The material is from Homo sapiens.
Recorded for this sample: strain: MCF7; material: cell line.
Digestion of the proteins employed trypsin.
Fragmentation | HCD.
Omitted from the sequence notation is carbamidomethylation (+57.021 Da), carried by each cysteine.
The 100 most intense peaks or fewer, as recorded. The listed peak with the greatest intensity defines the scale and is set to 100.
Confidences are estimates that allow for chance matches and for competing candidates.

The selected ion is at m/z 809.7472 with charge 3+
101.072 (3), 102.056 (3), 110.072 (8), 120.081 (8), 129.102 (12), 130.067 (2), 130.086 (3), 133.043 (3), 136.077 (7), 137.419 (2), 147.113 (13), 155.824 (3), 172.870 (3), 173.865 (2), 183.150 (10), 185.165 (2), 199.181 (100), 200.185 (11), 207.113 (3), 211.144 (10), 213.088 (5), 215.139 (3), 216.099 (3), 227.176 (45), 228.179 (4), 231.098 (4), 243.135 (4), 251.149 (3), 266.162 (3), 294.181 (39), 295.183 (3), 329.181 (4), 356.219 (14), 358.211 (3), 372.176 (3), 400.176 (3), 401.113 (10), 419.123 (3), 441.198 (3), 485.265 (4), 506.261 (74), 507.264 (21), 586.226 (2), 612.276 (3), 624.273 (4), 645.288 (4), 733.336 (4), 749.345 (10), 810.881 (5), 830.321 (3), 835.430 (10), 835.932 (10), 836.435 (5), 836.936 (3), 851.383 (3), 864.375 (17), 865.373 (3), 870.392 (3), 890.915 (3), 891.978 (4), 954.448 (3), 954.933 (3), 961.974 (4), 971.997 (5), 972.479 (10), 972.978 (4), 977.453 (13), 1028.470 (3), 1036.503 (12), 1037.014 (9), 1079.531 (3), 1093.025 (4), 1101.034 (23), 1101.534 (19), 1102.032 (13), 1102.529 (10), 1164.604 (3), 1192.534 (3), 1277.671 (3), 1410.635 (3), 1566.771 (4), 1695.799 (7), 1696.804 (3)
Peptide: LIEECISQIVLHKN(deam)GADPDFK
Match confidence: 99%
Mods: deamidation on N14 | Explained intensity: 77% | Stretches of unproven order: S7-K13, G15-D17, P18-D19
Explained peaks: a2 (199.181); y4 (506.261); b2 (227.176); y2 (294.181); y19(2+) (1101.034); y4 isotope (507.264); y19(2+) isotope (1101.534); y8 (864.375); b3 (356.219); y1 (147.113); y19(2+) 2nd isotope (1102.032); y18(2+) (1036.503); y1-18 (129.102); a2 isotope (200.185); y7 (749.345); y19(2+) 3rd isotope (1102.529); int(EEC-18) (401.113); y15(2+) (835.430); y15(2+) isotope (835.932); imm. F (120.081); imm. H (110.072); y15(2+) 2nd isotope (836.435); int(DP) (213.088); y17(2+) (971.997); b4 (485.265); b2 isotope (228.179); b5 (645.288); int(IE) (243.135); int(ISQ) (329.181); y16(2+) (891.978); y15(2+) 3rd isotope (836.936); int(EEC) (419.123); int(IEE) (372.176); y8 isotope (865.373); int(LH) (251.149); int(IE-28) (215.139); imm. C(cam) (133.043); y1-17 (130.086); imm. E (102.056); y2 isotope (295.183); imm. Q (101.072); int(HK) (266.162); int(SQ) (216.099)